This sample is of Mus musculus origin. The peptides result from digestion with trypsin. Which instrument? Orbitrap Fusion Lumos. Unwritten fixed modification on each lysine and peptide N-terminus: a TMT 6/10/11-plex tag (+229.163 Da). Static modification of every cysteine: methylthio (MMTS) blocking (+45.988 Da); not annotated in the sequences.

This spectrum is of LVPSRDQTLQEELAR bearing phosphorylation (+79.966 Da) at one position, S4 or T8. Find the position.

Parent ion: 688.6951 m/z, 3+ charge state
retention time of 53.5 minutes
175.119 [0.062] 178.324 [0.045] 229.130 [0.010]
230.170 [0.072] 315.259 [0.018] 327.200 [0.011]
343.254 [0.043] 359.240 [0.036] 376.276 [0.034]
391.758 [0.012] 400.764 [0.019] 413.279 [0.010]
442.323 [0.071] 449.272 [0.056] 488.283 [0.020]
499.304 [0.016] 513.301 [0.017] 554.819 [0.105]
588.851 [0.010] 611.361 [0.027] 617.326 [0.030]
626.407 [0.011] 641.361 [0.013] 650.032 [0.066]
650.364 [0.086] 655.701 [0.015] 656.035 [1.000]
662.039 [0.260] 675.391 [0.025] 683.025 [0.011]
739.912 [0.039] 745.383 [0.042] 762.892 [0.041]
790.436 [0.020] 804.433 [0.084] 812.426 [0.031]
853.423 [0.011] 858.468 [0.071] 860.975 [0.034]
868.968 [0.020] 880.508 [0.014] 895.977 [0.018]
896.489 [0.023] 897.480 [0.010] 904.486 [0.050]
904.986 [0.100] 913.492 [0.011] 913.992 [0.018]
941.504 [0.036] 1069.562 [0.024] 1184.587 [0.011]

Putting the modification on T8 matches b5++ at 391.758, b6++ at 449.272 and b7++ at 513.301; putting it on S4 does not. It sits on T8: LVPSRDQT(ph)LQEELAR.

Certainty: very high
Peak identities:
* 175.119 = y1
* 359.240 = y3
* 488.283 = y4
* 617.326 = y5
* 745.383 = y6
* 858.468 = y7
* 343.254 = b1
* 442.323 = b2
* 626.407 = b4
* 391.758 = b5++
* 449.272 = b6++
* 513.301 = b7++
* 853.423 = b12++
* 229.130 = y2-NH3
* 941.504 = y8-H3PO4
* 1069.562 = y9-H3PO4
* 1184.587 = y10-H3PO4
* 762.892 = y13-H3PO4++
* 812.426 = y14-H3PO4++
* 880.508 = b6-NH3
* 554.819 = b8-H3PO4++
* 611.361 = b9-H3PO4++
* 675.391 = b10-H3PO4++
* 739.912 = b11-H3PO4++
* 804.433 = b12-H3PO4++
* 860.975 = b13-H3PO4++
* 896.489 = b14-H3PO4++
* 315.259 = a1
* 656.035 = precursor-H3PO4+++
* 683.025 = precursor-NH3+++
* 230.170 = tag ion